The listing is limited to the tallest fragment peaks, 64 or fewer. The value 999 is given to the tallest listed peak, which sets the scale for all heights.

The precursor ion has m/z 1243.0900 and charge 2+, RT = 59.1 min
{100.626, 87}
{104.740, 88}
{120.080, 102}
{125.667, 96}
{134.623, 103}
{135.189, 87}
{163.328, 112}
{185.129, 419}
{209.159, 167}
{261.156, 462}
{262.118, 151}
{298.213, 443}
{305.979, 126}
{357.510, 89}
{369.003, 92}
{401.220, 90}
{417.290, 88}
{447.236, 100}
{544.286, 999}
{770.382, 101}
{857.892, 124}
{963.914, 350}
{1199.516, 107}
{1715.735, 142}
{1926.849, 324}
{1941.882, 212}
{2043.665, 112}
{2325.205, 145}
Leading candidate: LALFNPDVC[+57.0215]WDRNNPEPWNK (high)
Mods: carbamidomethylation on C9
Monoisotopic mass: 2484.1645 Da
Precursor mass error: +0.4 ppm
Intensity explained: 62%
Backbone bonds with an ion: 8 of 19
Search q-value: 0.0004
Species: Homo sapiens
Explained peaks: 120.080 (imm(F)), 185.129 (b2), 261.156 (y2), 262.118 (internal FN), 298.213 (b3), 447.236 (y3), 544.286 (y4), 770.382 (y6), 857.892 (y13++), 1926.849 (y15), 1941.882 (b16)

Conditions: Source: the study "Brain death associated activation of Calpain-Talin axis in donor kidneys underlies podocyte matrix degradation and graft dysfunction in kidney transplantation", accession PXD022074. The sample originates from Homo sapiens. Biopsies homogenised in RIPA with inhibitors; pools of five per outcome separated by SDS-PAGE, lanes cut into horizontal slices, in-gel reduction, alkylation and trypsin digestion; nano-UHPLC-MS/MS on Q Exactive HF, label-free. Sample conditions: run type: fraction series; material: kidney cortex biopsy, pooled; fraction: gel slice 23. Enzyme used for proteolysis: trypsin. Instrument of acquisition: Q Exactive HF.